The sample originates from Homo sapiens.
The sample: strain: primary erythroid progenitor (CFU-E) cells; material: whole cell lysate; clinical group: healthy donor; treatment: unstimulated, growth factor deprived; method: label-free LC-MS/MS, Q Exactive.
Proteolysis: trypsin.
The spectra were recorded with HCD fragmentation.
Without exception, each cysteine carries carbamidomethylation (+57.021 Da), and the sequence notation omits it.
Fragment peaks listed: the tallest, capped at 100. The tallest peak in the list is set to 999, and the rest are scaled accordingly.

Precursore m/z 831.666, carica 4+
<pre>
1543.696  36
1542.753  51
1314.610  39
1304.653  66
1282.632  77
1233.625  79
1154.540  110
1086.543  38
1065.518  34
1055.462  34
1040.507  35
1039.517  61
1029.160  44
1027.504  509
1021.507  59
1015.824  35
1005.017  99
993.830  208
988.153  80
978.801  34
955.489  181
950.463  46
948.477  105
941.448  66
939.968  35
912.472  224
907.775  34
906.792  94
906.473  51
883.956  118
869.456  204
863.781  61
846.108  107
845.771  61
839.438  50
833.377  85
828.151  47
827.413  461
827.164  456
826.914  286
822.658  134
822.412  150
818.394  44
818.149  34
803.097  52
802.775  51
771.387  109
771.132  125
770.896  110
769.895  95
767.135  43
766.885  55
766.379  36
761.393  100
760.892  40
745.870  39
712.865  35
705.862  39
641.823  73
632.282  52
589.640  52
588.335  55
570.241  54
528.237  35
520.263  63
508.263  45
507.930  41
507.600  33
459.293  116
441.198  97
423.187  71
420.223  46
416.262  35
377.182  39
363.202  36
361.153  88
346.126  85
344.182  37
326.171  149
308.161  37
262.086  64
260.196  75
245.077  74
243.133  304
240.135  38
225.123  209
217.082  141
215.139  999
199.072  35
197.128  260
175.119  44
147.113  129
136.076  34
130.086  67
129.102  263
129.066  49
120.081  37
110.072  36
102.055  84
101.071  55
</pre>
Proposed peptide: ELTDEEAERLQLEIDQKKDAENHEAQLK picked at isotope +1 - 90%
Theoretical neutral mass: 3321.6325 Da
Intensity explained: 72%
Bond coverage: 20 of 27
Protein: Nuclear migration protein nudC (NUDC, Q9Y266)
Protein's organism: Homo sapiens
Annotated peaks: a2 = 215.139; y26³⁺ = 1027.504; y14²⁺ = 827.413; precursor-NH3⁴⁺ = 827.164; b2 = 243.133; precursor-H2O⁴⁺ = 826.914; y1-H2O = 129.102; y23³⁺ = 912.472; b2-H2O = 225.123; y25³⁺ = 993.830; y22³⁺ = 869.456; y24³⁺ = 955.489; y7-NH3 = 822.412; b3-H2O = 326.171; internal-TD = 217.082; y1 = 147.113; y15²⁺ = 883.956; y4 = 459.293; y10 = 1154.540; y21³⁺ isotope = 846.108; y16²⁺ = 948.477; y13-NH3²⁺ = 761.393; y17²⁺ = 1005.017; b4-H2O = 441.198; y13²⁺ = 769.895; internal-TDE = 346.126; a1 = 102.055; y11 = 1282.632; y2 = 260.196; internal-DE = 245.077; y11²⁺ = 641.823; y1-NH3 = 130.086; y9²⁺ = 520.263; y21³⁺ = 845.771; y9 = 1039.517; y9-H2O = 1021.507; Q immonium = 101.071; y5 = 588.335; b5-H2O = 570.241; y15³⁺ = 589.640; y7 = 839.438; y7²⁺ = 420.223; y8-H2O = 950.463; y13-H2O²⁺ = 760.892; b11 = 1314.610; b3 = 344.182; H immonium = 110.072; y6²⁺ = 363.202; internal-TD-H2O = 199.072; b9-H2O²⁺ = 528.237; y16-NH3²⁺ = 939.968; b9-H2O = 1055.462